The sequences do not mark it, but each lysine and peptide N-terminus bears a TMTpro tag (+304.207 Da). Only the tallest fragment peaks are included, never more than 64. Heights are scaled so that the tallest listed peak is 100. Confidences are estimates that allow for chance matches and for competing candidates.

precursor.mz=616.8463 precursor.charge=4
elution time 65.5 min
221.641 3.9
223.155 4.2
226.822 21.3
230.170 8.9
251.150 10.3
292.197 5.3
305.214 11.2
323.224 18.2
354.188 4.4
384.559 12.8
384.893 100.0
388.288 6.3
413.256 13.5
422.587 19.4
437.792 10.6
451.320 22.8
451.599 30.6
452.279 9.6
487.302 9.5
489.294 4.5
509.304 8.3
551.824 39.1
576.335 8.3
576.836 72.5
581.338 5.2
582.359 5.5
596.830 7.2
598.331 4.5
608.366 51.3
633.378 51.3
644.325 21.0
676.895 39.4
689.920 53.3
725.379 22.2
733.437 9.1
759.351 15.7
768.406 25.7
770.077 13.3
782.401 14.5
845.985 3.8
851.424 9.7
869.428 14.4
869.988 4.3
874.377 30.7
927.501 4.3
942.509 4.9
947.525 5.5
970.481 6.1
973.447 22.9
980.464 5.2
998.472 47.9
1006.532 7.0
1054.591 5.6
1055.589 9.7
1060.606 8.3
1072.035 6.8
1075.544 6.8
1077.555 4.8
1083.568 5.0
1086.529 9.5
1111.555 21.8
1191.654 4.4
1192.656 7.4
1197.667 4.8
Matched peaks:
221.641  b1^2
292.197  b2^3
305.214  cleaved tag
384.893  b4^3
422.587  b5^3
437.792  b2^2
576.836  b4^2
633.378  b5^2
644.325  y5
689.920  b6^2
759.351  y6
874.377  y7
973.447  y8
1086.529  y9
Shortlist: {"HKYDLLIVDDGFQHR": "99%"}
PTMs: only the fixed ones; Precursor mass error: +1.7 ppm; Cleavages seen: 9 of 14; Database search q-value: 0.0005; Source protein: Tetraacyldisaccharide 4'-kinase (lpxK, Q6MMX4); Species: Bdellovibrio bacteriovorus

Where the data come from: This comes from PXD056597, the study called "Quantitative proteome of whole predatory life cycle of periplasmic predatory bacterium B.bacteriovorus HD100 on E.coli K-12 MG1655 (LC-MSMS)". The sample was prepared from Bdellovibrio bacteriovorus HD100. Sample conditions: strain: HD100 and K-12 MG1655; material: cell pellet; genotype: wild type; medium: Ca/HEPES buffer. Proteins were subjected to digestion with trypsin. Mass spectrometer: Orbitrap Fusion Lumos.